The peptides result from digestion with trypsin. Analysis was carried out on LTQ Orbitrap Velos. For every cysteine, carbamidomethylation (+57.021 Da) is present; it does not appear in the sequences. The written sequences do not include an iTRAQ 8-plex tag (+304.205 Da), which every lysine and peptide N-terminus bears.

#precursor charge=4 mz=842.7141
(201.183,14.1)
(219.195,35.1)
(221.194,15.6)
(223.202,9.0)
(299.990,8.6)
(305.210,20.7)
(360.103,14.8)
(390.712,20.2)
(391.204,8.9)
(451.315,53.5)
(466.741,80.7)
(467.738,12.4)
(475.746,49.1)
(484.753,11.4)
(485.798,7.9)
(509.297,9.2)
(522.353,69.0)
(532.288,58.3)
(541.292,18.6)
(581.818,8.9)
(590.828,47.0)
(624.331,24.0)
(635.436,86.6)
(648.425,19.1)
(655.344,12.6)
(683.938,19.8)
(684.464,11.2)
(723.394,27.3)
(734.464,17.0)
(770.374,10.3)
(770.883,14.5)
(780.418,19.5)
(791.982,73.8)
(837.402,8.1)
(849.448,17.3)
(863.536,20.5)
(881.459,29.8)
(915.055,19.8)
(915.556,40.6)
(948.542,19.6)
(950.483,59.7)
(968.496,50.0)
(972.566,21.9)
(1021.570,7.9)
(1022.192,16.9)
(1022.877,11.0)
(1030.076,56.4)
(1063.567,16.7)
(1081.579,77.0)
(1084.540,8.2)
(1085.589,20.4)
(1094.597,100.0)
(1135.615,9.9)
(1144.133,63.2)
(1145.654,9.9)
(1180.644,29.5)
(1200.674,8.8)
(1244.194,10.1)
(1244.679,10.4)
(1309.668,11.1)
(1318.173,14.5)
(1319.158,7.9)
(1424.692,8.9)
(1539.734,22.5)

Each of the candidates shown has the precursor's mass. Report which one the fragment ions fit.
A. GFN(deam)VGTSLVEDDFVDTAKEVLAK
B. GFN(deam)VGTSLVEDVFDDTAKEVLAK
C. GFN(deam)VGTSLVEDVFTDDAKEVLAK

Option: A; peptide: GFN(deam)VGTSLVEDDFVDTAKEVLAK. Matching b and y ions: 25 for A, 23 for B and 21 for C.

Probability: 0.98
Fragment ions:
mz,ion
451.315,y1
522.353,y2
635.436,y3
863.536,y5
648.425,y6++
683.938,y7++
734.464,y8++
791.982,y9++
915.055,y11++
972.566,y12++
1030.076,y13++
1094.597,y14++
1144.133,y15++
1200.674,y16++
1244.194,y17++
509.297,b2
624.331,b3
723.394,b4
780.418,b5
881.459,b6
968.496,b7
1081.579,b8
1180.644,b9
1309.668,b10
1539.734,b12
1021.570,y13-NH3++
1085.589,y14-H2O++
1135.615,y15-NH3++
950.483,b7-H2O
1063.567,b8-H2O
360.103,internal EDD
305.210,cleaved tag
915.556,y11++ isotope